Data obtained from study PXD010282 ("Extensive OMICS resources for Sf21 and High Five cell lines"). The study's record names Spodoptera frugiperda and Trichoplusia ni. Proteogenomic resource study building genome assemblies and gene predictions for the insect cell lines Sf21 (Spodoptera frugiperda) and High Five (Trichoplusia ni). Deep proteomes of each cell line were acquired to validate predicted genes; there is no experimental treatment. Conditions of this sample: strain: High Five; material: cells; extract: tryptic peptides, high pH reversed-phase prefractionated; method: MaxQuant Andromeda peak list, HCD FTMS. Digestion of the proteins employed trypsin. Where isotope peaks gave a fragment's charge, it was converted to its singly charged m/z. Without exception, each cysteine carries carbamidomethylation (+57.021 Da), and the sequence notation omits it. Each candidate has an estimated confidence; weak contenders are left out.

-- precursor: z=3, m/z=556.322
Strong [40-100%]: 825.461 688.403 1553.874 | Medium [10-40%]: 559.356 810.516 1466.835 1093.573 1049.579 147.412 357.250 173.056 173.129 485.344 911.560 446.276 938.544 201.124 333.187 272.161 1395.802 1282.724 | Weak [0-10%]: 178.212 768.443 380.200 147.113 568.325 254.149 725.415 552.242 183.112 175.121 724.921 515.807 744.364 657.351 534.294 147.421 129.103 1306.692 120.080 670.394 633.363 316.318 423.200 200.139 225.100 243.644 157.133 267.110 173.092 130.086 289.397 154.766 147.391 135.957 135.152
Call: LSALFSHTPLDKPLK
Confidence: 99%
Modified residues: none
Share of listed intensity explained: 45%
Measured neutral mass: 1665.944 Da
Marked peaks:
120.08 → imm. F
129.10 → y1-H2O
130.09 → y1-NH3
147.11 → y1
173.13 → a2
183.11 → b2-H2O
201.12 → b2
225.10 → SH internal
254.15 → b3-H2O
272.16 → b3
357.25 → y3
423.20 → SHTP internal
485.34 → y4
515.81 → y9-H2O 2+
534.29 → b10 2+
568.33 → y10 2+
724.92 → y13-H2O 2+
725.42 → y13-NH3 2+
768.44 → y14-H2O 2+
810.52 → y7
911.56 → y8
1049.58 → b10-H2O
1282.72 → y11
1395.80 → y12
1466.84 → y13
1553.87 → y14